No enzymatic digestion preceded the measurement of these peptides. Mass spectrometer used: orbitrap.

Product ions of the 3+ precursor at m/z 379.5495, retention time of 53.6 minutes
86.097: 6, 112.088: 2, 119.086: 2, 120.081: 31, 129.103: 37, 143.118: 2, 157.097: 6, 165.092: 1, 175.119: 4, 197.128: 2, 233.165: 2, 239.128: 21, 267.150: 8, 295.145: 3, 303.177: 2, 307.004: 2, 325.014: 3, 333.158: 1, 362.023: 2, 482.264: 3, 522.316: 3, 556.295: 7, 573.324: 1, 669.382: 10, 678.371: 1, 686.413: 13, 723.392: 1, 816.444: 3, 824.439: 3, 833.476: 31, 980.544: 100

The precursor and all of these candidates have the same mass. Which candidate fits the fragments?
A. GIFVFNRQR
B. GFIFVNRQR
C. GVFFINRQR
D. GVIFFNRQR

Best fit: C
In terms of matched b and y ions, the counts are 4 for A, 4 for B, 8 for C and 6 for D.

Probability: 99%
Ion assignments: 175.12 y1 | 303.18 y2 | 573.32 y4 | 686.41 y5 | 833.48 y6 | 980.54 y7 | 157.10 b2 | 678.37 b6 | 556.30 y4-NH3 | 669.38 y5-NH3 | 482.26 y7-NH3++ | 816.44 b7-H2O | 129.10 a2 | 267.15 int. FF-CO | 295.15 int. FF | 86.10 immonium L/I | 112.09 immonium R-NH3 | 120.08 immonium F